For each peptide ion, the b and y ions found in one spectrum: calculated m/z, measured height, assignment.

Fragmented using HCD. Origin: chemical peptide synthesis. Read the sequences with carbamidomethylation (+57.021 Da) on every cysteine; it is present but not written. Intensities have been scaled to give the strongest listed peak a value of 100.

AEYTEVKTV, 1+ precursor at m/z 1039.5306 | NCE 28
201.0870 | 9.2% <b2>
219.1339 | 4.7% <y2>
347.2289 | 71.3% <y3>
364.1503 | 22.4% <b3>
446.2973 | 33.5% <y4>
465.1980 | 29.6% <b4>
575.3399 | 10.6% <y5>
594.2406 | 85.0% <b5>
676.3876 | 10.0% <y6>
693.3090 | 71.6% <b6>
821.4039 | 18.5% <b7>
839.4509 | 18.1% <y7>
922.4517 | 100.0% <b8>

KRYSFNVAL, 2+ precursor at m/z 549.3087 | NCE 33
132.1019 | 50.3% <y1>
203.1390 | 58.6% <y2>
285.2033 | 6.0% <b2>
398.7086 | 36.4% <b6^2>
448.2429 | 53.1% <b7^2>
483.7614 | 21.5% <b8^2>
535.2987 | 7.3% <b4>
682.3671 | 17.2% <b5>
796.4100 | 100.0% <b6>
895.4785 | 45.3% <b7>
966.5156 | 26.7% <b8>

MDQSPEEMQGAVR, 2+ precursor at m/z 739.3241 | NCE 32
175.1190 | 12.8% <y1>
247.0747 | 10.8% <b2>
274.1874 | 2.8% <y2>
345.2245 | 2.0% <y3>
375.1333 | 14.5% <b3>
402.2459 | 11.1% <y4>
462.1653 | 7.6% <b4>
508.7451 | 19.6% <y9^2>
530.3045 | 9.6% <y5>
552.2611 | 2.4% <y10^2>
661.3450 | 15.3% <y6>
790.3876 | 15.9% <y7>
817.3033 | 0.5% <b7>
919.4302 | 10.3% <y8>
1016.4830 | 100.0% <y9>
1103.5150 | 30.6% <y10>
1133.4238 | 0.6% <b10>
1231.5736 | 2.4% <y11>
1346.6005 | 2.2% <y12>

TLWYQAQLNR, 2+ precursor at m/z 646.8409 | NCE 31
175.1190 | 26.8% <y1>
215.1390 | 22.1% <b2>
289.1619 | 12.5% <y2>
401.2183 | 19.9% <b3>
402.2459 | 10.8% <y3>
530.3045 | 14.8% <y4>
539.7751 | 3.8% <y8^2>
601.3416 | 47.6% <y5>
729.4002 | 84.1% <y6>
892.4636 | 100.0% <y7>
1078.5428 | 70.0% <y8>

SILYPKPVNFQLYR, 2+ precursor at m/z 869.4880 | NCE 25
175.1190 | 5.2% <y1>
201.1234 | 19.8% <b2>
314.2074 | 64.1% <b3>
477.2708 | 7.2% <b4>
518.7823 | 4.6% <y8^2>
582.8298 | 3.9% <y9^2>
631.3562 | 74.4% <y10^2>
712.8879 | 43.5% <y11^2>
769.4299 | 26.1% <y12^2>
840.4363 | 4.3% <y6>
1012.5826 | 2.6% <b9>
1036.5575 | 45.6% <y8>
1164.6523 | 4.5% <y9>
1261.7052 | 100.0% <y10>
1424.7686 | 10.4% <y11>
1563.8569 | 3.0% <b13>

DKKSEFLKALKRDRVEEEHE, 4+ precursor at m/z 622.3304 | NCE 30
148.0604 | 37.0% <y1>
244.1292 | 20.7% <b2>
285.1194 | 10.9% <y2>
372.2242 | 6.1% <b3>
414.1619 | 3.8% <y3>
464.2120 | 6.0% <y7^2>
504.2585 | 2.3% <y12^3>
546.9568 | 2.8% <y13^3>
584.6515 | 5.9% <y14^3>
588.2988 | 12.5% <b5>
633.6743 | 14.3% <y15^3>
676.6885 | 11.4% <y16^3>
691.7199 | 4.1% <b17^3>
705.6992 | 100.0% <y17^3>
720.3655 | 4.6% <y11^2>
734.7341 | 17.1% <b18^3>
748.3975 | 98.7% <y18^3>
755.8840 | 9.3% <y12^2>
780.4204 | 20.7% <b19^3>
819.9315 | 8.7% <y13^2>
876.4736 | 8.2% <y14^2>
950.0078 | 6.3% <y15^2>
1014.5291 | 3.4% <y16^2>
1058.0450 | 9.4% <y17^2>

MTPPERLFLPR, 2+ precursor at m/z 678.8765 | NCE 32
175.1190 | 45.8% <y1>
233.0954 | 8.5% <b2>
272.1717 | 19.7% <y2>
385.2558 | 10.2% <y3>
401.2583 | 26.6% <y6^2>
562.8324 | 100.0% <y9^2>
613.3562 | 12.8% <y10^2>
645.4083 | 7.9% <y5>
1085.5812 | 19.9% <b9>

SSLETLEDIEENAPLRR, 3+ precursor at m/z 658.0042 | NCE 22
175.0713 | 13.5% <b2>
175.1190 | 1.0% <y1>
288.1554 | 7.3% <b3>
417.1980 | 14.3% <b4>
492.7647 | 2.0% <y8^2>
518.2457 | 4.6% <b5>
549.3067 | 4.2% <y9^2>
606.8202 | 10.0% <y10^2>
631.3297 | 3.1% <b6>
671.3415 | 38.0% <y11^2>
727.8835 | 42.8% <y12^2>
778.4073 | 100.0% <y13^2>
842.9286 | 92.9% <y14^2>
855.4796 | 0.9% <y7>
899.4707 | 45.2% <y15^2>
942.9867 | 5.2% <y16^2>

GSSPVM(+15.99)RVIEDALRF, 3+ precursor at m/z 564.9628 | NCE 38
145.0608 | 20.1% <b2>
166.0863 | 32.0% <y1>
322.1874 | 15.5% <y2>
435.2714 | 18.2% <y3>
506.3085 | 100.0% <y4>
559.8195 | 30.4% <y9^2>
621.3355 | 65.1% <y5>
633.3372 | 69.7% <y10^2>
682.8714 | 89.6% <y11^2>
731.3978 | 91.8% <y12^2>
750.3781 | 91.8% <y6>
774.9138 | 18.9% <y13^2>
830.4189 | 5.3% <b8>
863.4622 | 36.0% <y7>
962.5306 | 13.4% <y8>

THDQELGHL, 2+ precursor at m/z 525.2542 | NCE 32
132.1019 | 21.9% <y1>
239.1139 | 100.0% <b2>
269.1608 | 75.1% <y2>
326.1823 | 31.2% <y3>
354.1408 | 17.0% <b3>
439.2664 | 19.1% <y4>
459.7068 | 13.9% <b8^2>
474.7303 | 66.1% <y8^2>
611.2420 | 19.4% <b5>
781.3475 | 44.6% <b7>
811.3945 | 94.0% <y7>

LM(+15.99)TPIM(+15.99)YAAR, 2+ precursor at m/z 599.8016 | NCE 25
175.1190 | 2.9% <y1>
261.1267 | 52.7% <b2>
362.1744 | 40.5% <b3>
419.2180 | 13.1% <y7^2>
469.7419 | 32.4% <y8^2>
480.2565 | 3.7% <y4>
543.2595 | 10.1% <y9^2>
627.2919 | 13.7% <y5>
740.3760 | 4.1% <y6>
837.4287 | 91.8% <y7>
938.4764 | 100.0% <y8>
953.4471 | 6.0% <b8>

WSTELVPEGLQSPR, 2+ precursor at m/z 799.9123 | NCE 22
175.1190 | 0.1% <y1>
272.1717 | 1.5% <y2>
274.1186 | 1.8% <b2>
359.2037 | 2.3% <y3>
375.1663 | 0.6% <b3>
442.2352 | 1.1% <y8^2>
487.2623 | 1.3% <y4>
491.7694 | 0.4% <y9^2>
504.2089 | 3.6% <b4>
612.8328 | 0.2% <y11^2>
617.2930 | 8.9% <b5>
657.3679 | 2.6% <y6>
663.3566 | 1.7% <y12^2>
706.8726 | 0.2% <y13^2>
716.3614 | 25.7% <b6>
786.4105 | 1.1% <y7>
813.4141 | 0.3% <b7>
883.4632 | 100.0% <y8>
942.4567 | 0.5% <b8>
982.5316 | 14.2% <y9>
999.4782 | 0.2% <b9>
1095.6157 | 4.6% <y10>
1112.5623 | 0.3% <b10>
1224.6583 | 1.7% <y11>
1240.6208 | 0.6% <b11>
1325.7059 | 1.6% <y12>
1327.6528 | 0.4% <b12>
1412.7380 | 0.7% <y13>

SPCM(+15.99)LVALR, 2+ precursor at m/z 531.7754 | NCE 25
175.1190 | 16.1% <y1>
185.0921 | 15.6% <b2>
288.2030 | 6.0% <y2>
345.1227 | 3.0% <b3>
359.2401 | 28.6% <y3>
439.7330 | 58.7% <y7^2>
458.3085 | 21.4% <y4>
488.2593 | 100.0% <y8^2>
492.1581 | 7.7% <b4>
571.3926 | 25.4% <y5>
605.2422 | 3.2% <b5>
704.3106 | 8.3% <b6>
718.4280 | 20.7% <y6>
775.3477 | 2.7% <b7>
878.4587 | 35.2% <y7>
888.4318 | 6.9% <b8>